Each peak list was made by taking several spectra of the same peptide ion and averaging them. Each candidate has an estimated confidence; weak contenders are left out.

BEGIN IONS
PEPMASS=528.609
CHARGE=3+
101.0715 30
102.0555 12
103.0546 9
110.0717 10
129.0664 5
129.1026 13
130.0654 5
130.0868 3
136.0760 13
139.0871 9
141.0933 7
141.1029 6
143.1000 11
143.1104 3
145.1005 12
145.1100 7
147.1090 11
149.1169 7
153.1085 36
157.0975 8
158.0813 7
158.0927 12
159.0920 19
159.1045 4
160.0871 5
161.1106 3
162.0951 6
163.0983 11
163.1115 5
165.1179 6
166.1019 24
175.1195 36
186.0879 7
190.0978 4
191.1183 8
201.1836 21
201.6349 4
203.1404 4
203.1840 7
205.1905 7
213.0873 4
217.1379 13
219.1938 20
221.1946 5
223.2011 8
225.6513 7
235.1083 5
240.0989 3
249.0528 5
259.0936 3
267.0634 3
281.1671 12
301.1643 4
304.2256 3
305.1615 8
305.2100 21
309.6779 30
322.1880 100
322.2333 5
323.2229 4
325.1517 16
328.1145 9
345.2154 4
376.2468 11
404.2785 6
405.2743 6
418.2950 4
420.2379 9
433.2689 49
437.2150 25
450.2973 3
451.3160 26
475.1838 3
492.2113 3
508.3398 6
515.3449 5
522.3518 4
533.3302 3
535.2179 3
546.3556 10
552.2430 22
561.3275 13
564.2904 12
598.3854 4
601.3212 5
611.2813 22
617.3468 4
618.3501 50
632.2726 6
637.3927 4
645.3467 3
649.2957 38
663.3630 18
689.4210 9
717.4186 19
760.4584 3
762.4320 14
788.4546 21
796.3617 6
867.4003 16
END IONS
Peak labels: 101.0715 [imm(Q)], 158.0927 [y1-17], 175.1195 [y1], 305.1615 [y2-17], 305.2100 [tag ion], 322.1880 [y2], 325.1517 [y5^2], 328.1145 [internal-PN[Deamidated]D], 405.2743 [a1], 433.2689 [b1], 437.2150 [y3], 475.1838 [internal-FPN[Deamidated]D], 533.3302 [a2], 535.2179 [y4-17], 552.2430 [y4], 561.3275 [b2], 601.3212 [b3-17], 618.3501 [b3], 632.2726 [y5-17], 649.2957 [y5], 689.4210 [a4], 717.4186 [b4], 760.4584 [a5], 788.4546 [b5], 796.3617 [y6], 867.4003 [y7]
Call: [iTRAQ8plex]-QQGVAFPN[Deamidated]DFR
Confidence: 0.99
Chemical formula: C64[13C]7H106N19[15N]O21 | Intensity explained: 45% | Backbone bonds with an ion: 10 of 10 | Residues whose order the peaks leave open: none

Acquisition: Species of origin: Escherichia coli. The fragmentation method was HCD.